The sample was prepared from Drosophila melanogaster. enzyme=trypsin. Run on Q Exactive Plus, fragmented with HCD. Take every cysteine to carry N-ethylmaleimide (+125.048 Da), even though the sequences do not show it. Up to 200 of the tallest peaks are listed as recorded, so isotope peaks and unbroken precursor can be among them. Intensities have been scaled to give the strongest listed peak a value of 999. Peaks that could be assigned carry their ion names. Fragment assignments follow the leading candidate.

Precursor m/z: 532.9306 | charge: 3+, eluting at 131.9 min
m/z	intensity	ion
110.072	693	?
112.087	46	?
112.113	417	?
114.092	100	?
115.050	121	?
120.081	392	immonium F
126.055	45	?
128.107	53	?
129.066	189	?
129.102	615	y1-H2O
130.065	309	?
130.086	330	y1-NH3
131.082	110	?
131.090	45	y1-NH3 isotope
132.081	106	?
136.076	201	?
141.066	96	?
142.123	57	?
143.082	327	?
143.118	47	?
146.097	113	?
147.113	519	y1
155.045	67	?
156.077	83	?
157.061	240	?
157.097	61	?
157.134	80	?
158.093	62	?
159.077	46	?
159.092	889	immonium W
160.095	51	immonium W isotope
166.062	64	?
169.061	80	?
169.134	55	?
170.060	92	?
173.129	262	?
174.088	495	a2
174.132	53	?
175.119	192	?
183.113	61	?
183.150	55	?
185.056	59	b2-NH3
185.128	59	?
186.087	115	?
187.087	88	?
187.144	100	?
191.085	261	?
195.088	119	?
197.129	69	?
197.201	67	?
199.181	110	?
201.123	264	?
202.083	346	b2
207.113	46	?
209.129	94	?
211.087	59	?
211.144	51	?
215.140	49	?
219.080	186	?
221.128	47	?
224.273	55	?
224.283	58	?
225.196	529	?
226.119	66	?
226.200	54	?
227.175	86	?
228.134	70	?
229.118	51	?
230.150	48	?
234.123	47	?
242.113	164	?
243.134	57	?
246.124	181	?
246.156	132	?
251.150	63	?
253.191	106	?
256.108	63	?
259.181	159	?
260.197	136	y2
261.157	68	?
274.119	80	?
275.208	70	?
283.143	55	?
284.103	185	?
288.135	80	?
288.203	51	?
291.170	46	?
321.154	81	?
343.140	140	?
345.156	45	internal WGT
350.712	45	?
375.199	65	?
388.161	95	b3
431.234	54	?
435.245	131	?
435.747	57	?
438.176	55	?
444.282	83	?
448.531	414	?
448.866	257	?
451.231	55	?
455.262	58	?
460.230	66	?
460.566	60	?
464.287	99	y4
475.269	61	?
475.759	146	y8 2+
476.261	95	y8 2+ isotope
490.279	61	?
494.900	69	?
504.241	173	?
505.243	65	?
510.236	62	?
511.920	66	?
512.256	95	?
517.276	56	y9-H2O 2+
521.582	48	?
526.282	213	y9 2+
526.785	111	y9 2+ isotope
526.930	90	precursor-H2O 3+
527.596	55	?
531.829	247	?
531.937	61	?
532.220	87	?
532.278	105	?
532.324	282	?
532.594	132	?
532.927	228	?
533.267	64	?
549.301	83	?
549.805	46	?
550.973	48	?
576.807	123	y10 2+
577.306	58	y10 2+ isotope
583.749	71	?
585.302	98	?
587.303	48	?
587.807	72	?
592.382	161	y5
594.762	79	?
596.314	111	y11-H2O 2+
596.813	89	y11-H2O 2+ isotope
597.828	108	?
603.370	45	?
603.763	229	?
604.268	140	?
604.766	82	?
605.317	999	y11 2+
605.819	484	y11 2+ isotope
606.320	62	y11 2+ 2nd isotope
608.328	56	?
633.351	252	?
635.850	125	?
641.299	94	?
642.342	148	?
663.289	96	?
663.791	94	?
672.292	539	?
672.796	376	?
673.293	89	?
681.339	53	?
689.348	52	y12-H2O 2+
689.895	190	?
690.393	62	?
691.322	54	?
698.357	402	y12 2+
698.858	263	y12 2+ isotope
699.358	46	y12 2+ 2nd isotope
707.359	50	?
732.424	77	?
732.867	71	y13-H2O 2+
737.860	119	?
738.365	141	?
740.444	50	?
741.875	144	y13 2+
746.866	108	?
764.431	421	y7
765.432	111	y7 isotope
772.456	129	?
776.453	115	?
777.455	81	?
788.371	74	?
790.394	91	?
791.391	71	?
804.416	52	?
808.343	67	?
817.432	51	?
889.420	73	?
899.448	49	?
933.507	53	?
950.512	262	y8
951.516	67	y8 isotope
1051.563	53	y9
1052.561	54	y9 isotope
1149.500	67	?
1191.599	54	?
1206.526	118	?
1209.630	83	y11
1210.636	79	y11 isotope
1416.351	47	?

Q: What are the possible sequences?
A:
1) NSWGTTWGDKGFIK (99%)